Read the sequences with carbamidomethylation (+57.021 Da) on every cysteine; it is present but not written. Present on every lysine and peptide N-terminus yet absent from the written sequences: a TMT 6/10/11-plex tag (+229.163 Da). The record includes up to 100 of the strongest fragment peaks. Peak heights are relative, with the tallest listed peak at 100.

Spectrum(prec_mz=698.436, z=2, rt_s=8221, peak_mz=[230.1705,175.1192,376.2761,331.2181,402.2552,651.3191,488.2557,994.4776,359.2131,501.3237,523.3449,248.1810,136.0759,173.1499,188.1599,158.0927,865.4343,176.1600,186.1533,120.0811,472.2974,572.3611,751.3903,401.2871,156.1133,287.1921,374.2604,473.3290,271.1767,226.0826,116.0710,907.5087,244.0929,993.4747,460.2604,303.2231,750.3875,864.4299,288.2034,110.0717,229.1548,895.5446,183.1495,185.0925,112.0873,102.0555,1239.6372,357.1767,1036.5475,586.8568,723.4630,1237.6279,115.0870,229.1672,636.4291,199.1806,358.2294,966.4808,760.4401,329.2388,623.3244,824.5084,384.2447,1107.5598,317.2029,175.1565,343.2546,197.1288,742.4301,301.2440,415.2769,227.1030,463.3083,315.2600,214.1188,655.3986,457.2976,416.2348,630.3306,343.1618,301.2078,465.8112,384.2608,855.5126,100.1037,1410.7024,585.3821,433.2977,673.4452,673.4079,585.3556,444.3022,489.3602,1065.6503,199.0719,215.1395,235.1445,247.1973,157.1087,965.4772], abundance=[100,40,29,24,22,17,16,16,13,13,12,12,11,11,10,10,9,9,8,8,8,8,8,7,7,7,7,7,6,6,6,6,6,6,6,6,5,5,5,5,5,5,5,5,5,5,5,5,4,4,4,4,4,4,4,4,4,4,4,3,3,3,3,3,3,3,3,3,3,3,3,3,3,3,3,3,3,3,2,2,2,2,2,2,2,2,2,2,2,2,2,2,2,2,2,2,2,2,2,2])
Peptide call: TAVATSIFK [99%]
Modifications: only the fixed ones; Elemental formula: C59[13C]8H112N12[15N]2O17; Theoretical neutral mass: 1394.8539 Da; Share of listed intensity explained: 38%; Cleavages seen: 8 of 8; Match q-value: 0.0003; Residues whose order the peaks leave open: none
Assigned peaks:
120.0811: F immonium
230.1705: tag ion
303.2231: a1
331.2181: b1
374.2604: a2
376.2761: y1
384.2447: b2-H2O
402.2552: b2
473.3290: a3
501.3237: b3
523.3449: y2
572.3611: b4
636.4291: y3
655.3986: b5-H2O
673.4079: b5
723.4630: y4
742.4301: b6-H2O
760.4401: b6
824.5084: y5
855.5126: b7-H2O
895.5446: y6
1065.6503: y8

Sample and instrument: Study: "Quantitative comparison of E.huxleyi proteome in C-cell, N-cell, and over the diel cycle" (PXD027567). The sample was taken from Emiliania huxleyi. Cleavage enzyme: trypsin. Mass spectrometer Q Exactive HF, fragmentation HCD.